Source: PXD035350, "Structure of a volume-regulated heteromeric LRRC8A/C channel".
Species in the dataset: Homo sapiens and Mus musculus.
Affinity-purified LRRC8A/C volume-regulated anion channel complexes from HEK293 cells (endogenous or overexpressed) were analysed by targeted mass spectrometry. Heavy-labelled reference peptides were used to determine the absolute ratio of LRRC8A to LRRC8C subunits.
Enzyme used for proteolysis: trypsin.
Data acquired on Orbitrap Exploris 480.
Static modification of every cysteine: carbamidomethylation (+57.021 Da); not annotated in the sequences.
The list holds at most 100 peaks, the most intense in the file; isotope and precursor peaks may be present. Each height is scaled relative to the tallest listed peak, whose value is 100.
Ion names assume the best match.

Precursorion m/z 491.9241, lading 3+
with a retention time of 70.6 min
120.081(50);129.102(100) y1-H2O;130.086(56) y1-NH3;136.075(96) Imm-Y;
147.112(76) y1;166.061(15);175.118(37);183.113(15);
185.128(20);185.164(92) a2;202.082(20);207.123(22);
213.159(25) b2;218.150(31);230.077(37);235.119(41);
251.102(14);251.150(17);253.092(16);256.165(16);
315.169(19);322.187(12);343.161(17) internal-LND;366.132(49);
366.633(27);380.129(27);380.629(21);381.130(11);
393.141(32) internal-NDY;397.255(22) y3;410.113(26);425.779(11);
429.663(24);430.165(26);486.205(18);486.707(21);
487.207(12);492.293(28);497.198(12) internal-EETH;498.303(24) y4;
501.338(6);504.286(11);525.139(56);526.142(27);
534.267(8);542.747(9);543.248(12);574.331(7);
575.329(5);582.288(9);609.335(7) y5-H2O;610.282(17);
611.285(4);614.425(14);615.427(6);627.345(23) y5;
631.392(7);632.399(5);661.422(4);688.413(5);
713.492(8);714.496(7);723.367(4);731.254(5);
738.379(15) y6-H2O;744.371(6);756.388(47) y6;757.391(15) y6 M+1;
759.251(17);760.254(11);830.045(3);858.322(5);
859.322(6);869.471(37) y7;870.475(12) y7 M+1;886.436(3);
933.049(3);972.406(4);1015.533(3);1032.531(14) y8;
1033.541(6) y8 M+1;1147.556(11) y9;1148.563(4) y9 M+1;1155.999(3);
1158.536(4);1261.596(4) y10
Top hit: VLNDYLEETHLK
Estimated probability: 0.99
Molecular formula: C66H104N16O22
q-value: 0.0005
Protein: Ras GTPase-activating-like protein IQGAP3 (IQGAP3, Q86VI3)
Position in protein: 1234-1245
Residues whose order the peaks leave open: V1-L2, H10-L11